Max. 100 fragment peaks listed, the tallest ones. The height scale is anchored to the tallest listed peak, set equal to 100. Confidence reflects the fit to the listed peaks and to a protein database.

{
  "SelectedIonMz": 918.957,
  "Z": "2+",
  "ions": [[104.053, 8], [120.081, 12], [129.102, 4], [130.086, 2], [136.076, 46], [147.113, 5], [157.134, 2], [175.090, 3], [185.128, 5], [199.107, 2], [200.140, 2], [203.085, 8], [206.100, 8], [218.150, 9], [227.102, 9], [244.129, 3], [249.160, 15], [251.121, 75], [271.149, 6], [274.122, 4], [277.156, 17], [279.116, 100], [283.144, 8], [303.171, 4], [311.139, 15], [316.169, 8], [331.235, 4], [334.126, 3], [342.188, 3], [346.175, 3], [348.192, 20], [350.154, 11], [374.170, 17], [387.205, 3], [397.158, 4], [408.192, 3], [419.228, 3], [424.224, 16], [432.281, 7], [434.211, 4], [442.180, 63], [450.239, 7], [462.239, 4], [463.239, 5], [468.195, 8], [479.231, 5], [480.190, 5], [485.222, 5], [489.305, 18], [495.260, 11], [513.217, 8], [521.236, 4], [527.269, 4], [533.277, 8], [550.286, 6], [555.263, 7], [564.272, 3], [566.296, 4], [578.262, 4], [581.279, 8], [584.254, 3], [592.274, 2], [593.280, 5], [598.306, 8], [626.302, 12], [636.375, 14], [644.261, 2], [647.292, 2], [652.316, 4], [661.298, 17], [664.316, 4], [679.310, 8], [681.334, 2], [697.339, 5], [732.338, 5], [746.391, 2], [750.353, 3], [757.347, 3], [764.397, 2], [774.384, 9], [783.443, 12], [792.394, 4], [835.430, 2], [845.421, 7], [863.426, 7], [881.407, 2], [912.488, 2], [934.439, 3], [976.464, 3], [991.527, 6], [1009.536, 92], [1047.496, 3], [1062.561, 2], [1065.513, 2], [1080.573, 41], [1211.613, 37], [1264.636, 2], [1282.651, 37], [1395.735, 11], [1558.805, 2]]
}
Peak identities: 147.113 is y1 +K, 218.150 is y2 +A, 331.235 is y3 +I, 432.281 is y4 +T, 489.305 is y5 +G, 636.375 is y6 +F, 783.443 is y7 +F, 912.488 is y8 +E, 1009.536 is y9 +P, 1080.573 is y10 +A, 1211.613 is y11 +M, 1282.651 is y12 +A, 1395.735 is y13 +L, 1558.805 is y14 +Y, 279.116 is b2 +MF, 442.180 is b3 +Y, 555.263 is b4 +L, 626.302 is b5 +A, 757.347 is b6 +M, 129.102 is y1-H2O, 130.086 is y1-NH3, 200.140 is y2-H2O, 991.527 is y9-H2O, 1062.561 is y10-H2O, 1264.636 is y12-H2O, 251.121 is a2, 527.269 is a4, 598.306 is a5, 157.134 is int LA-CO, 175.090 is int AM-CO, 185.128 is int LA, 199.107 is int PE-CO, 203.085 is int AM, 227.102 is int PE, 249.160 is int YL-CO, 274.122 is int AMA, 277.156 is int YL, 283.144 is int FY-CO, 311.139 is int FY, 316.169 is int LAM, 348.192 is int YLA, 374.170 is int PEF, 387.205 is int LAMA, 419.228 is int FGTI, 424.224 is int FYL, 479.231 is int YLAM, 495.260 is int FYLA, 521.236 is int PEFF, 578.262 is int PEFFG, 679.310 is int PEFFGT, 104.053 is immonium M, 120.081 is immonium F, 136.076 is immonium Y
Top hit: MFYLAMAPEFFGTIAK (confidence 0.99)
Modifications: none
Theoretical neutral mass: 1835.8990 Da
Intensity explained: 79%
Cleavages seen: 14 of 15
Measured neutral mass: 1835.899 Da
Residues the ladder does not order: M1-F2

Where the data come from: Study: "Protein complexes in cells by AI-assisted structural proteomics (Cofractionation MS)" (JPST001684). The sample analysed here came from Bacillus subtilis subsp. subtilis str. 168. Conditions of this sample: strain: 168. The protein sample was treated with trypsin for digestion. Spectra were acquired on Q Exactive.